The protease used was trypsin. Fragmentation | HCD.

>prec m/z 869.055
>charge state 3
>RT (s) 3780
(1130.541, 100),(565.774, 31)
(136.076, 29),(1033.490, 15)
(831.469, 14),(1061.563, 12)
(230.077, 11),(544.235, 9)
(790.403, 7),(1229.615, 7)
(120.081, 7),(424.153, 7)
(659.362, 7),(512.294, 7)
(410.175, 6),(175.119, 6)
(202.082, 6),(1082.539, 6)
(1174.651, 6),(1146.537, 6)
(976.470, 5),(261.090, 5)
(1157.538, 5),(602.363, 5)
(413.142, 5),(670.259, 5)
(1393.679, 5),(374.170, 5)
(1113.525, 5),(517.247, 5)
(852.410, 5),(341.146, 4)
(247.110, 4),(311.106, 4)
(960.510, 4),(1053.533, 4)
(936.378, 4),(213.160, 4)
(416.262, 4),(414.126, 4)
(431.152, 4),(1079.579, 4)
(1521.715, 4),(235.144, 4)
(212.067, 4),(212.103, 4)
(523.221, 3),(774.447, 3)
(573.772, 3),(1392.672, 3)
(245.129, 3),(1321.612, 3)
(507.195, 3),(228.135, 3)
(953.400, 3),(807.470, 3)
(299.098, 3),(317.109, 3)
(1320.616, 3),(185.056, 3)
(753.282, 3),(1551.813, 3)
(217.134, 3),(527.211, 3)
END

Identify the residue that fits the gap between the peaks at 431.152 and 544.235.
Subtraction gives 113.083, which matches the residue mass of leucine or isoleucine (L/I) (113.084).

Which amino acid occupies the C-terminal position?
R, that is, arginine.

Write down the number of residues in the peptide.
Number of residues: 22.

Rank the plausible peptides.
DNSNLYM(ox)VMEYVPGGEMFSHLR (prob. 95%)

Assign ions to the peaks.
immonium F at 120.081, immonium Y at 136.076, y1 at 175.119, a2 at 202.082, b2-H2O at 212.067, int PGG at 212.103, int NL at 228.135, b2 at 230.077, int M(ox)V at 247.110, int ME at 261.090, b3-H2O at 299.098, int YM(ox) at 311.106, b3 at 317.109, int PGGE at 341.146, int YM(ox)V at 410.175, b4-H2O at 413.142, b4-NH3 at 414.126, int MEY at 424.153, b4 at 431.152, int M(ox)VME at 507.195, y4 at 512.294, y9(2+) at 517.247, int VMEY at 523.221, b5-NH3 at 527.211, b5 at 544.235, y10(2+) at 565.774, y5 at 659.362, y6 at 790.403, b8-NH3 at 936.378, b8 at 953.400, y8 at 976.470, y9 at 1033.490, y10 at 1130.541, y11 at 1229.615, y12 at 1392.672, y12 M+1 at 1393.679, y13 at 1521.715
Another precursor seems to contribute: IVVQGEPGDDFYIITEGTASVLQR, charge 3, m/z 869.78; its peaks: b2 at 213.160, y3 at 416.262, y5 at 602.363, y7 at 774.447, y8 at 831.469, y9 at 960.510, y10 at 1061.563, b12 at 1320.616